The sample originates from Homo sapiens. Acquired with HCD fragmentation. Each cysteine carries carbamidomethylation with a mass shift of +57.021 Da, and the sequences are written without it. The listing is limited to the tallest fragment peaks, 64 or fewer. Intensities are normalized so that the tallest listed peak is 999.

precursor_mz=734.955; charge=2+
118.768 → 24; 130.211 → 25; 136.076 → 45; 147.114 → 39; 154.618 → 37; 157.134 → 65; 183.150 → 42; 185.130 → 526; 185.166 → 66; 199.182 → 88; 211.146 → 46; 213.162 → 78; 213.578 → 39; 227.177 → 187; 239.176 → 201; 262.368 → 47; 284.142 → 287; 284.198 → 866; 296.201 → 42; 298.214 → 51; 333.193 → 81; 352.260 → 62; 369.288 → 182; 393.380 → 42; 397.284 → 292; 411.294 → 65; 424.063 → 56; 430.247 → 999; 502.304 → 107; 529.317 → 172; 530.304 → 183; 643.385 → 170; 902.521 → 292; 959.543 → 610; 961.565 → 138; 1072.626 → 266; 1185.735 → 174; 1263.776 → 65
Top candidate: IAVLLGPIYVPWK (high)
PTMs: none; Molecular formula: C75H117N15O15; Theoretical neutral mass: 1467.8854 Da; Matched intensity: 77%; Bond coverage: 9 of 12; Species: Homo sapiens; Order taken from the database: I1-A2, P7-Y9
Identified fragments: y1 at 147.11 | y2 at 333.19 | y3 at 430.25 | y4 at 529.32 | y7 at 902.52 | y8 at 959.54 | y9 at 1072.63 | b2 at 185.13 | b3 at 284.20 | b4 at 397.28 | a2 at 157.13 | a4 at 369.29 | internal PI-CO at 183.15 | internal VL-CO at 185.17 | internal LL-CO at 199.18 | internal PI at 211.15 | internal VL at 213.16 | internal LL at 227.18 | internal PW at 284.14 | imm. Y at 136.08